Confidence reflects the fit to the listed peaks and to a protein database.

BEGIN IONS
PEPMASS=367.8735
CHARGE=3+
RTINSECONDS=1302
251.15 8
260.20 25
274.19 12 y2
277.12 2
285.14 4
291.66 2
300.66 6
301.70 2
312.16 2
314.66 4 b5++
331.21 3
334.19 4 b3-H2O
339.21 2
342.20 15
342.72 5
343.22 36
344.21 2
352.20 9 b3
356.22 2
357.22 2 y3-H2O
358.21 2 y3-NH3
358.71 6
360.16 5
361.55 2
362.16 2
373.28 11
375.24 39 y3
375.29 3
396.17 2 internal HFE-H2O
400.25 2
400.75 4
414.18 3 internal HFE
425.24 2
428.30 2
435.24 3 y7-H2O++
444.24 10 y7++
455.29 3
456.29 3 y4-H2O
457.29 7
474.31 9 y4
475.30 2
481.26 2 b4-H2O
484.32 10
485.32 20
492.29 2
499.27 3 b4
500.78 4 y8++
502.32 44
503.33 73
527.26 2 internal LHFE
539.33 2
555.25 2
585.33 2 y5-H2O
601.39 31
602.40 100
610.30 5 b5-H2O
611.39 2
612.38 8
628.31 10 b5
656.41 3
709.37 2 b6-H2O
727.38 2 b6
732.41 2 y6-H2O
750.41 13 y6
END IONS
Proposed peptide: TLHFEVTVR
Confidence in the match: 99%
Theoretical neutral mass: 1100.5978 Da; Intensity explained: 25%; Measured neutral mass: 1100.599 Da; Order not fixed by the main ion series: V8-R9

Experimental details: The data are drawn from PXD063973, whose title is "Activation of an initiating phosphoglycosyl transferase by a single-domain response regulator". This sample is of Myxococcus xanthus DK 1622 origin. The sample: strain: DK1622 background; material: cells. Proteolytic enzyme: trypsin. Instrument: Orbitrap Exploris 480 (fragmentation by HCD).